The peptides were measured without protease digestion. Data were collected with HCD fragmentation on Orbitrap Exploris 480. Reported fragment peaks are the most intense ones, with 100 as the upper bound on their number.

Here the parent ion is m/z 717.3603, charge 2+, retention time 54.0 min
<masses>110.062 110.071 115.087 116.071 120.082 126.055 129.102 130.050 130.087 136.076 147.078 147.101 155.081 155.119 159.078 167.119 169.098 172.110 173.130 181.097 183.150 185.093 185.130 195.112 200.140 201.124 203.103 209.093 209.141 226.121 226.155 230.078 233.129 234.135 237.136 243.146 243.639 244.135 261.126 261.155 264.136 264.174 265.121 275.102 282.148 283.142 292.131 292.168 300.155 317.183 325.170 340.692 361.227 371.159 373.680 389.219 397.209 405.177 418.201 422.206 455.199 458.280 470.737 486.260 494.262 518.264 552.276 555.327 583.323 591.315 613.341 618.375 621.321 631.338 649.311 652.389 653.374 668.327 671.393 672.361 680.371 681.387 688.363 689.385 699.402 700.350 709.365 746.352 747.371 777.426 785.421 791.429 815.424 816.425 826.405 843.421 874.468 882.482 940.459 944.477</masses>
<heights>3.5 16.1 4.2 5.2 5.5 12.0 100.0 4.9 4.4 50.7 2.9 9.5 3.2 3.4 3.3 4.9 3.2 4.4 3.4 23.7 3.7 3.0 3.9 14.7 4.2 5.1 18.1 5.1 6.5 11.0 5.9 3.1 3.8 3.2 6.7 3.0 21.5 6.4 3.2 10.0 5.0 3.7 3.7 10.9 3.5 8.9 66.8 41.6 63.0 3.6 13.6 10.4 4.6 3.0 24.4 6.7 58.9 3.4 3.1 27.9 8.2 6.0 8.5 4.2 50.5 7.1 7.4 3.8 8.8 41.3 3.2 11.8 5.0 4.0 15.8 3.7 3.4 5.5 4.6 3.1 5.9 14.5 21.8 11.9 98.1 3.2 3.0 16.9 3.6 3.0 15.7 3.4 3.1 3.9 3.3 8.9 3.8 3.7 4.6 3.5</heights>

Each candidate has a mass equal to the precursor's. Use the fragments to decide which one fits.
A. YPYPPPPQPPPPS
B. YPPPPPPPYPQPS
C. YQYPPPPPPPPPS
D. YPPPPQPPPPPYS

(C)

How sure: high
Peak assignments: y2 203.103; y3 300.155; y4 397.209; y5 494.262; y6 591.315; y7 688.363; y8 785.421; y9 882.482; b2 292.131; b6 746.352; b8 940.459; y2-H2O 185.093; y3-H2O 282.148; b2-NH3 275.102; a2 264.136; PPP internal 292.168; PPPP internal 389.219; PPPPPP internal 583.323; imm Y 136.076